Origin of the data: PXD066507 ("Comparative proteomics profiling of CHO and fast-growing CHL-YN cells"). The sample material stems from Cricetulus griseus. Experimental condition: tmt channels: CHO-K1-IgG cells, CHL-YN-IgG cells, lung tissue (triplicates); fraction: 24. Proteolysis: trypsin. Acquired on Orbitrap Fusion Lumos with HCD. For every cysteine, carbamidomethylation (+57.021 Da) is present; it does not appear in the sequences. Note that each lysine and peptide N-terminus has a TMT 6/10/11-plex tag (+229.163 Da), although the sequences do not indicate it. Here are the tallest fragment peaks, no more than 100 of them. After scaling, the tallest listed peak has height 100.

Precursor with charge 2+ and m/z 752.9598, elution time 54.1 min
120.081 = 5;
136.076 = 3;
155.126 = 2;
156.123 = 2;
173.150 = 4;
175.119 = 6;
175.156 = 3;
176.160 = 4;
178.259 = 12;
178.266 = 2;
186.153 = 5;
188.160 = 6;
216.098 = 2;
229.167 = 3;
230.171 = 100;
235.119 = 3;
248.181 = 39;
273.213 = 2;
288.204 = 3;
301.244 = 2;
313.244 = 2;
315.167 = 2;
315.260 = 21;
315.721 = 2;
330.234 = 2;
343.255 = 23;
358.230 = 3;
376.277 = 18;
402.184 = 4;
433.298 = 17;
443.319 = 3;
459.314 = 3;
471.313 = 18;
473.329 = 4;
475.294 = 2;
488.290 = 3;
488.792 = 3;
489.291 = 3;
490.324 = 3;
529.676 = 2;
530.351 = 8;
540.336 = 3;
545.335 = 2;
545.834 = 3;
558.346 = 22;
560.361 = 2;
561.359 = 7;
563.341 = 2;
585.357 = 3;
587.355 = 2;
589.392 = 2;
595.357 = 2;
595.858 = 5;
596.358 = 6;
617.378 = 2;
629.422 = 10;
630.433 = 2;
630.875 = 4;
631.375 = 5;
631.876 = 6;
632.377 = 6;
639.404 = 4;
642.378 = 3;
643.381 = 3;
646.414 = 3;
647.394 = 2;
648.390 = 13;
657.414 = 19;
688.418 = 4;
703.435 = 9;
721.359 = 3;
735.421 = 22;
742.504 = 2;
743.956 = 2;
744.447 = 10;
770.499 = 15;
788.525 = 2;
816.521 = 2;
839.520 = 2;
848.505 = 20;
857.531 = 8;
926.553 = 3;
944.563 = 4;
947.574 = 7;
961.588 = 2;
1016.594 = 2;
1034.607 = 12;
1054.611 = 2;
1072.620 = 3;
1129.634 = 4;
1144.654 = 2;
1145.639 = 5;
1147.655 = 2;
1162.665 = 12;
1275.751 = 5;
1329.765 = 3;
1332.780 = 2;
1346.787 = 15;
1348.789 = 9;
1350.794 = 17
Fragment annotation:
y1 +K: 376.277
y2 +G: 433.298
y3 +Q: 561.359
y4 +S: 648.390
y5 +S: 735.421
y6 +L: 848.505
y7 +V: 947.574
y8 +S: 1034.607
y9 +Q: 1162.665
b1 +I: 343.255
b2 +Q: 471.313
b3 +S: 558.346
b4 +V: 657.414
b5 +L: 770.499
b6 +S: 857.531
b7 +S: 944.563
b8 +Q: 1072.620
b9 +G: 1129.634
y8-H2O: 1016.594
y9-H2O: 1144.654
y9-NH3: 1145.639
b3-H2O: 540.336
b4-H2O: 639.404
b6-H2O: 839.520
b7-H2O: 926.553
b8-H2O: 1054.611
a1: 315.260
a2: 443.319
a3: 530.351
a4: 629.422
a5: 742.504
precursor-H2O++: 743.956
precursor-NH3++: 744.447
internal QS: 216.098
internal QSV: 315.167
intact tag: 230.171
Putative peptide: IQSVLSSQGK
Est. probability: 0.99
Runners-up: nothing close
Modifications: only the fixed ones; Formula: C60[13C]8H119N15[15N]2O20; Precursor mass error: +1.6 ppm; Bond coverage: 9 of 9; Neutral mass: 1503.905 Da